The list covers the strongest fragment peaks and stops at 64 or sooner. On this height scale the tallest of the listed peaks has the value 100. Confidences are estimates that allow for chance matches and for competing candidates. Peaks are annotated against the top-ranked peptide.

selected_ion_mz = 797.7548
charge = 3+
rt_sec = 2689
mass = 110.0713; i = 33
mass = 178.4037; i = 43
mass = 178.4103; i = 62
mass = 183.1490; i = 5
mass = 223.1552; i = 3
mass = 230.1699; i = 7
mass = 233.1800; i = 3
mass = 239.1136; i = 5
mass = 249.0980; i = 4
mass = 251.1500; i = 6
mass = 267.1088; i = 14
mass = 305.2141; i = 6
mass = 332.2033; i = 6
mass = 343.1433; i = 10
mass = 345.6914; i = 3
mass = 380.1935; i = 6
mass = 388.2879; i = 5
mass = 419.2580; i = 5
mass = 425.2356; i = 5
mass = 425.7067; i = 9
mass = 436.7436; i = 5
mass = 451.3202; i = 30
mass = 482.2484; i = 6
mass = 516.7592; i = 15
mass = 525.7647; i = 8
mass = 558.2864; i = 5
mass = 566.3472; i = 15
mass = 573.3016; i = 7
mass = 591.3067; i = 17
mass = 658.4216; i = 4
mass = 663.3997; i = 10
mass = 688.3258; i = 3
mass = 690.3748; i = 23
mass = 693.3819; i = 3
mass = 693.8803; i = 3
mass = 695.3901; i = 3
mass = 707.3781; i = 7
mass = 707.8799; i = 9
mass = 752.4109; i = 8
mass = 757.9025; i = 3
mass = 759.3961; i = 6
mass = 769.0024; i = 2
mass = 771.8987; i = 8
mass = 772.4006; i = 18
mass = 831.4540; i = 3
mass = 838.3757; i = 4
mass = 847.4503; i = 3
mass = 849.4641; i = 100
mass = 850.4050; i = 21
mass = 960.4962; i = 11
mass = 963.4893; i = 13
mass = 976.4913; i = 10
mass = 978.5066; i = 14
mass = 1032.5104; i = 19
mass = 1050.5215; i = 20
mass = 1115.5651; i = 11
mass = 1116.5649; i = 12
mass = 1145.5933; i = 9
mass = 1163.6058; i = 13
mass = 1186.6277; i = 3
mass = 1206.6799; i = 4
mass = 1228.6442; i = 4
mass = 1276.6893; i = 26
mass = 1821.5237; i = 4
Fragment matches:
451.3202: y1+ +K(tmtpro)
566.3472: y2+ +D
695.3901: y3+ +E
752.4109: y4+ +G
849.4641: y5+ +P
425.2356: y5++
978.5066: y6+ +E
1115.5651: y7+ +H
558.2864: y7++
1228.6442: y8+ +L
419.2580: b1+ +(tmtpro)-N
591.3067: b3+ +GD
690.3748: b4+ +V
850.4050: b5+ +C(cam)
963.4893: b6+ +I
1050.5215: b7+ +S
1163.6058: b8+ +I
1276.6893: b9+ +L
707.3781: b10++ +H
771.8987: b11++ +E
831.4540: y5-H2O+
960.4962: y6-H2O+
1032.5104: b7-H2O+
1145.5933: b8-H2O+
223.1552: internal LH-CO
239.1136: internal HE-CO
249.0980: internal HE-H2O
251.1500: internal LH
267.1088: internal HE
380.1935: internal LHE
110.0713: immonium H
305.2141: whole tag
707.8799: b10++ isotope
1116.5649: y7+ isotope
Proposed sequence: (tmtpro)-NGDVC(cam)ISILHEPGEDK(tmtpro), 99%
PTMs: a TMTpro tag on the N-terminus, carbamidomethylation on C5 and a TMTpro tag on K16; Precursor mass error: +1.2 ppm; Explained intensity: 64%; Backbone bonds with an ion: 14 of 15; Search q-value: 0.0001

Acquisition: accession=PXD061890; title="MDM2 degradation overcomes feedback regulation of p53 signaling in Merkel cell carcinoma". The sample derives from Homo sapiens. Enzyme: trypsin. Run on Orbitrap Fusion Lumos, fragmented with HCD.